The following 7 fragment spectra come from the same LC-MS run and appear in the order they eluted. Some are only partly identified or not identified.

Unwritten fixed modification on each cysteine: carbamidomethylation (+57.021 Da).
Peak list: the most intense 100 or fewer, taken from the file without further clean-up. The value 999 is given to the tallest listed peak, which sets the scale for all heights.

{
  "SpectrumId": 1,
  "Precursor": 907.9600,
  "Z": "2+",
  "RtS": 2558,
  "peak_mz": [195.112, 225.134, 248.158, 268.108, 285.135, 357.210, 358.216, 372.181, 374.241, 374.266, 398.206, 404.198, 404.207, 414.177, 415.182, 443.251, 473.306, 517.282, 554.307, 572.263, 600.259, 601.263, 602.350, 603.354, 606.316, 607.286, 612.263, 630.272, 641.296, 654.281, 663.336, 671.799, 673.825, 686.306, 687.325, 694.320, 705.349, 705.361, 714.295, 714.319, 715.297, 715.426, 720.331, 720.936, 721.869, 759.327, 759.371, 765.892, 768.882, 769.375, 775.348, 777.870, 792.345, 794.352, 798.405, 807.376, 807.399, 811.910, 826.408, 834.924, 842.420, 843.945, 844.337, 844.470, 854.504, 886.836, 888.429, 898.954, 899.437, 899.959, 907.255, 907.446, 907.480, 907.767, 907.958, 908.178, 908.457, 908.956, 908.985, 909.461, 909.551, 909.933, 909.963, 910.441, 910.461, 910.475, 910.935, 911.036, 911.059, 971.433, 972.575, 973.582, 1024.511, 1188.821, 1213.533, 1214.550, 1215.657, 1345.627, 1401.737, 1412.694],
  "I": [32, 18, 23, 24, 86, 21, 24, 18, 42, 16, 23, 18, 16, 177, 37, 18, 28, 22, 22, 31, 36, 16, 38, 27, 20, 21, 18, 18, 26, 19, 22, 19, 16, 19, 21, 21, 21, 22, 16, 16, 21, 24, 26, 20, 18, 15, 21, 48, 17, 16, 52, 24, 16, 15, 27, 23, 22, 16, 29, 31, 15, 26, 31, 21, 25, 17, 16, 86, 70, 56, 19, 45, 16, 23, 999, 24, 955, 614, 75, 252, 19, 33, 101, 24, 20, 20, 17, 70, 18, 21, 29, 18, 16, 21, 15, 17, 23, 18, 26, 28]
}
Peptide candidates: unassigned
Precursor neutral mass: 1813.905 Da

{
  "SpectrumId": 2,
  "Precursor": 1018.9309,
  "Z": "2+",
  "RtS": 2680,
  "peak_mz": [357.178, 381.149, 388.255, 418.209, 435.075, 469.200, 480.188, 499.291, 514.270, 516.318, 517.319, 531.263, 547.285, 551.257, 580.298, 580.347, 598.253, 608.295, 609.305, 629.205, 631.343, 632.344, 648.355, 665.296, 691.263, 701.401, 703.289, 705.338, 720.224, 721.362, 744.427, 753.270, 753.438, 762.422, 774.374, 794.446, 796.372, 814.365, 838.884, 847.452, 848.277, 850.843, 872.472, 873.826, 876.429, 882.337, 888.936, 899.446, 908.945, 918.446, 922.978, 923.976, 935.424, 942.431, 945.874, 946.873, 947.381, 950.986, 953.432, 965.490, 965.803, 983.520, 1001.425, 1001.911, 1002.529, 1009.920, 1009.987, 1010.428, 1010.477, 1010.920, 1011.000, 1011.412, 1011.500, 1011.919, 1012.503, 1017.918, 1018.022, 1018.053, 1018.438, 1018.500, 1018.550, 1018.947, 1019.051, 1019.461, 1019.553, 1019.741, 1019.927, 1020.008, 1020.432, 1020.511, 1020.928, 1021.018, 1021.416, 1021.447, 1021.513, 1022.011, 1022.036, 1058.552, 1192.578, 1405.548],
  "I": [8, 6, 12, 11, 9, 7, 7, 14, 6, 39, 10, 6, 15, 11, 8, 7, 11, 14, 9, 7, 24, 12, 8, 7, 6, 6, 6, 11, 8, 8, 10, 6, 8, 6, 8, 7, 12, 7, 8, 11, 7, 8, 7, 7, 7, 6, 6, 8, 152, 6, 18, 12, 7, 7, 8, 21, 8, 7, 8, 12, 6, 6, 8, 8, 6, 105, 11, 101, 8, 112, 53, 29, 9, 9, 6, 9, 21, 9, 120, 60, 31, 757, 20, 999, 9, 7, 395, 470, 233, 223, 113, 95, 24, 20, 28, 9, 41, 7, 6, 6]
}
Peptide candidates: {"HQDAVNEM(ox)GEQIDQLQK and a calcium ion in place of two protons (+37.947 Da), position not fixed by the fragments": "90%"}
Precursor neutral mass: 2035.847 Da
Labelled peaks:
357.178 int(QID)
381.149 b3
388.255 y3
499.291 y4-NH3
516.318 y4
517.319 y4 iso1
551.257 b5
631.343 y5
632.344 y5 iso1
665.296 b6
744.427 y6
872.472 y7
945.874 b16²⁺
983.520 y8-H2O
1009.920 precursor-H2O²⁺
1010.428 precursor-H2O²⁺ iso1
1010.920 precursor-H2O²⁺ iso2
1058.552 y9

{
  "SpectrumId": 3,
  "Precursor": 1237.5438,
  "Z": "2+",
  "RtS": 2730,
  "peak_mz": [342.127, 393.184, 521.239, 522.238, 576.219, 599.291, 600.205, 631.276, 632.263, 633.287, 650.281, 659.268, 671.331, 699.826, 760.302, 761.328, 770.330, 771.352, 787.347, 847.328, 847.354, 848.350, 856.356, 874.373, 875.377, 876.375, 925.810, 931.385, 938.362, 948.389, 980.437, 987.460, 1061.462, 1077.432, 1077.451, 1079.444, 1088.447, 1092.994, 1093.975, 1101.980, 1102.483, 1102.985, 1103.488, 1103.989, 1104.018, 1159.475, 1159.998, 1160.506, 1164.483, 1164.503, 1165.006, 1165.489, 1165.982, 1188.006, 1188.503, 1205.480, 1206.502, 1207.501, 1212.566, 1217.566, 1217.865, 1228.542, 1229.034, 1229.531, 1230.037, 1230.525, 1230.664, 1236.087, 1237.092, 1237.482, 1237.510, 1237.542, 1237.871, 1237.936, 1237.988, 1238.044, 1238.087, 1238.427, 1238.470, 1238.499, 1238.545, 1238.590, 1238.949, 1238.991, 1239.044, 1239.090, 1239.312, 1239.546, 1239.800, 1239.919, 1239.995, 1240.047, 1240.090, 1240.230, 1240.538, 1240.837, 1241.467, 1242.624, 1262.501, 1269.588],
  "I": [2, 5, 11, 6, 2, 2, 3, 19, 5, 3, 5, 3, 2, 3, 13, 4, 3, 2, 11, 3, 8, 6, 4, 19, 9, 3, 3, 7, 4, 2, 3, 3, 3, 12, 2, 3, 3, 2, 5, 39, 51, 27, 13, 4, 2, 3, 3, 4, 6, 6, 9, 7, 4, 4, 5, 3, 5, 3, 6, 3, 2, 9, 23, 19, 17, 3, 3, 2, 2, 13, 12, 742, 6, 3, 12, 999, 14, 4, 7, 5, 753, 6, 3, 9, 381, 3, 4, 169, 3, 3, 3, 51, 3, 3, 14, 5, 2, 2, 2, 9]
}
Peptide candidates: unknown
Precursor neutral mass: 2473.073 Da

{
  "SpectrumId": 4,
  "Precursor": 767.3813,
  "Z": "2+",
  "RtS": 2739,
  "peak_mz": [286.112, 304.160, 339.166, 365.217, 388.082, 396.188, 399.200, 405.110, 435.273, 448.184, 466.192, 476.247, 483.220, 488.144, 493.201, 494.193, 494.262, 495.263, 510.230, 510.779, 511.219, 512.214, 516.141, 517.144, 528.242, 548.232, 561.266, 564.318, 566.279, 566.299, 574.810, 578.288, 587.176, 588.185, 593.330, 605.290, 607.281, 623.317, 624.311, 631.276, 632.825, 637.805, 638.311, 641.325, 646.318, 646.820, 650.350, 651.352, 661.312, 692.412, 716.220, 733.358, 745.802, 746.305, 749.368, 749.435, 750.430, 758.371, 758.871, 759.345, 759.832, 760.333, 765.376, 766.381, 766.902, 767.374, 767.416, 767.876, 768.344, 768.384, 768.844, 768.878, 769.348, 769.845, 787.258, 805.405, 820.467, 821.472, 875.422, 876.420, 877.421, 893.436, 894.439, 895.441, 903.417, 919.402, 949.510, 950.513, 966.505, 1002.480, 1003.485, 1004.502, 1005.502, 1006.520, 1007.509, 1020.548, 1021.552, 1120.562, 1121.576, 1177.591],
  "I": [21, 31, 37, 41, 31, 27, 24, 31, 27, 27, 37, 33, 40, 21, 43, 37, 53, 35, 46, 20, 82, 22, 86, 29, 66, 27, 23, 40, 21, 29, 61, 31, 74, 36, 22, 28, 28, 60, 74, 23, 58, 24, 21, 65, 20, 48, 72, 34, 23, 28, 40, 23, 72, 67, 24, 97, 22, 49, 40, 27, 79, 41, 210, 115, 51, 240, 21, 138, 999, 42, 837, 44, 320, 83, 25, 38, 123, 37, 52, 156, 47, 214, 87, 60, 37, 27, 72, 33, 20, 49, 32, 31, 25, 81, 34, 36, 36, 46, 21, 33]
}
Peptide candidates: {"ELNGNIQN(deam)GVEFAK": "99%"}
Modified residues: deamidation on N8
Intensity explained: 25%
Precursor neutral mass: 1532.748 Da
Labelled peaks:
286.112 int(NGN)
339.166 b3-H2O
365.217 y3
396.188 b4-H2O
399.200 int(LNGN)
476.247 y4-H2O
494.262 y4
495.263 y4 iso1
510.230 b5-H2O
511.219 b5-NH3
528.242 b5
593.330 y5
623.317 b6-H2O
637.805 y12-NH3²⁺
638.311 y12-NH3²⁺ iso1
641.325 b6
646.318 y12²⁺
650.350 y6
651.352 y6 iso1
758.371 precursor-H2O²⁺
758.871 precursor-H2O²⁺ iso1
765.376 y7
766.381 y7 iso1
875.422 y8-H2O
893.436 y8
894.439 y8 iso1
895.441 y8 iso2
1006.520 y9
1120.562 y10
1177.591 y11

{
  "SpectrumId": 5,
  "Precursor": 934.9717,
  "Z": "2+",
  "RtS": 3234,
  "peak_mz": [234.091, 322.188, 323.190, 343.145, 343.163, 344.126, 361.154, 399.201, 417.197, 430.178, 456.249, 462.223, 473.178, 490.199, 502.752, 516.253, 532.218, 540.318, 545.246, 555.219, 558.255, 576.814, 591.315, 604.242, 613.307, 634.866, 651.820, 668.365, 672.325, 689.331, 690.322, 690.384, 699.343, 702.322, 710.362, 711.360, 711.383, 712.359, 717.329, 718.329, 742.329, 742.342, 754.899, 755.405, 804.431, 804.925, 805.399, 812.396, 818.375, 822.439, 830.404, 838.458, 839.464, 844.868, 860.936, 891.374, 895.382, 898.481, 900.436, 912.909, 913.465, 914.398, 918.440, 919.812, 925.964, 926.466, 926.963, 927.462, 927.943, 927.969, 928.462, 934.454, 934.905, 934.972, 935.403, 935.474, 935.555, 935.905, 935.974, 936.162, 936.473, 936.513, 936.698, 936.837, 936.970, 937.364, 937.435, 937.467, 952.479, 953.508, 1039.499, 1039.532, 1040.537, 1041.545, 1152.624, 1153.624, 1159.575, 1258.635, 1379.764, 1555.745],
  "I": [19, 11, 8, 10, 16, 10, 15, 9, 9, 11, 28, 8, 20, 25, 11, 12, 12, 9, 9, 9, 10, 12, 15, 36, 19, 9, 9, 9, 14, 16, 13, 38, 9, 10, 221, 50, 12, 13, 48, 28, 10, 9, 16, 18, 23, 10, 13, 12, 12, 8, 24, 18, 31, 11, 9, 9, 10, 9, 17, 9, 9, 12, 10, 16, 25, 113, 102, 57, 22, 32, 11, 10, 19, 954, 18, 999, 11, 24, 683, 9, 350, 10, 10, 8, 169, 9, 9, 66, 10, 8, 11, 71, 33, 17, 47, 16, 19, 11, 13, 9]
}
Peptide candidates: unassigned
Precursor neutral mass: 1867.929 Da

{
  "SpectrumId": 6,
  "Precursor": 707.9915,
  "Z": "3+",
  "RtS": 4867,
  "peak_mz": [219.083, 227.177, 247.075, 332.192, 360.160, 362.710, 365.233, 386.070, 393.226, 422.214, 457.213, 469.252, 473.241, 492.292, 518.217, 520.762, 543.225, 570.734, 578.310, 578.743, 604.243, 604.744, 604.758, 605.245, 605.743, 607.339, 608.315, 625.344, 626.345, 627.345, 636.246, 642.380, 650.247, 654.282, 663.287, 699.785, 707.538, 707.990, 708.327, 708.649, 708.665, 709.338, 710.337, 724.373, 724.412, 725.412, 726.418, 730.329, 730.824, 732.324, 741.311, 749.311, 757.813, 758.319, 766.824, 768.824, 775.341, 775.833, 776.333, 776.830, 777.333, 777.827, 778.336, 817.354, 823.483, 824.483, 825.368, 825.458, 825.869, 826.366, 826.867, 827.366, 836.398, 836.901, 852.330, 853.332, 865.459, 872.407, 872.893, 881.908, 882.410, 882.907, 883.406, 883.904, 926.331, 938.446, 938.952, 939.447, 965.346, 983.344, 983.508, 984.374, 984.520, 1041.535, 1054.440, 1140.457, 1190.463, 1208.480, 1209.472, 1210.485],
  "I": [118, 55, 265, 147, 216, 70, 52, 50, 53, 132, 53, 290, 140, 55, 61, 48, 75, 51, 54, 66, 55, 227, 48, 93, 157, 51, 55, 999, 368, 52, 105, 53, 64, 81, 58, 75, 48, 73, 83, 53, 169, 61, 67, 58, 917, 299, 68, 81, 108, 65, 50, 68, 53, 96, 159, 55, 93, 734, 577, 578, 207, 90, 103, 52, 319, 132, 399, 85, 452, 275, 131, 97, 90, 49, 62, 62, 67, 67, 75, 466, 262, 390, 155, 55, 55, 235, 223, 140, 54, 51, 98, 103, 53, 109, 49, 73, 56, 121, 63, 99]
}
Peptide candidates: {"DMIIVPEM(ox)VGCVVGVHQGK with a calcium ion in place of two protons (+37.947 Da) (unlocalised)": "75%", "DMIIVP(ox)EMVGCVVGVHQGK with a calcium ion in place of two protons (+37.947 Da) (unlocalised)": "10%"}
Same sequence; the site is what is uncertain.
Precursor neutral mass: 2120.953 Da
Labelled peaks, assuming the first:
219.083 a2
227.177 int(II)
247.075 b2
332.192 y3
360.160 b3
362.710 y7²⁺
393.226 int(VGVH)
422.214 int(GVHQ)
469.252 y4
473.241 b4
520.762 y10²⁺
608.315 y6-NH3
625.344 y6
626.345 y6 iso1
627.345 y6 iso2
724.412 y7
725.412 y7 iso1
726.418 y7 iso2
766.824 y14-H2O²⁺
775.833 y14²⁺
776.333 y14²⁺ iso1
776.830 y14²⁺ iso2
777.333 y14²⁺ iso3
823.483 y8
824.483 y8 iso1
825.368 y15²⁺
825.869 y15²⁺ iso1
826.366 y15²⁺ iso2
826.867 y15²⁺ iso3
881.908 y16²⁺
882.410 y16²⁺ iso1
882.907 y16²⁺ iso2
883.406 y16²⁺ iso3
938.446 y17²⁺
938.952 y17²⁺ iso1
939.447 y17²⁺ iso2
983.508 y9
984.520 y9 iso1

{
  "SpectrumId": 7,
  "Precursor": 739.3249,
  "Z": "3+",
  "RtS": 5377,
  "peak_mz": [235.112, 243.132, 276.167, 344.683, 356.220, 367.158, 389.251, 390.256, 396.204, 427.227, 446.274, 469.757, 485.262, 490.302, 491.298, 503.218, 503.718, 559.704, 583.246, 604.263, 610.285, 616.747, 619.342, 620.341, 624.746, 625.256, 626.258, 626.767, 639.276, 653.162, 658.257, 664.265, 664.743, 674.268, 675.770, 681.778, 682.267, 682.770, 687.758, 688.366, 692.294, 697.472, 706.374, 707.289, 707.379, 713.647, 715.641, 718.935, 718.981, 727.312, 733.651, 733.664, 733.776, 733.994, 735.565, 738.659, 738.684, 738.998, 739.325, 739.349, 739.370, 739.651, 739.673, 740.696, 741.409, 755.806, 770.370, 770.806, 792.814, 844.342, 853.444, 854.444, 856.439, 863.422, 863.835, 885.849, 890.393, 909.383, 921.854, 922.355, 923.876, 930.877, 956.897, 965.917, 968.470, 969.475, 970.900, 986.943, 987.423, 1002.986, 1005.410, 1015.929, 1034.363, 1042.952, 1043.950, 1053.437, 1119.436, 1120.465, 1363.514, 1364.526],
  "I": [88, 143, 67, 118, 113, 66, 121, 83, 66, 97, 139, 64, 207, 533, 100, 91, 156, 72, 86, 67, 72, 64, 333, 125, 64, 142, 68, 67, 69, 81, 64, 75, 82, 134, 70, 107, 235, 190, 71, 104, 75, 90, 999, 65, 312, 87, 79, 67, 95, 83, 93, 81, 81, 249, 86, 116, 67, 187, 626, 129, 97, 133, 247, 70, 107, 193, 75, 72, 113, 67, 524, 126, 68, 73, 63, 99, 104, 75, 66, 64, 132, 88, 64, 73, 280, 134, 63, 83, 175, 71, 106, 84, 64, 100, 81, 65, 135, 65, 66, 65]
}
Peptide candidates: {"IEIESFFDNEDFSETLTR with an aluminium ion in place of three protons (+23.958 Da); the site is not settled": "90%"}
Precursor neutral mass: 2214.953 Da
Labelled peaks:
243.132 b2
276.167 y2
344.683 y6-H2O²⁺
356.220 b3
389.251 y3
427.227 y7²⁺
485.262 b4
490.302 y4
619.342 y5
620.341 y5 iso1
675.770 y11²⁺
688.366 y6-H2O
706.374 y6
707.379 y6 iso1
733.651 precursor-NH3³⁺
739.325 precursor³⁺
853.444 y7
854.444 y7 iso1
930.877 y15²⁺
968.470 y8
969.475 y8 iso1
987.423 y16²⁺
1005.410 b8
1042.952 y17-H2O²⁺
1119.436 b9
1363.514 b11
1364.526 b11 iso1

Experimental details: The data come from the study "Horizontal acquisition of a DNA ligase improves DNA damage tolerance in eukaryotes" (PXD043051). The sample material stems from Adineta vaga. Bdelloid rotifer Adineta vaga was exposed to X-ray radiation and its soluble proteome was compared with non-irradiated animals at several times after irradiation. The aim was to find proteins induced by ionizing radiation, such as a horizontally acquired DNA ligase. The sample: material: whole animal soluble protein extract. Proteolysis: trypsin. Acquired on timsTOF Pro.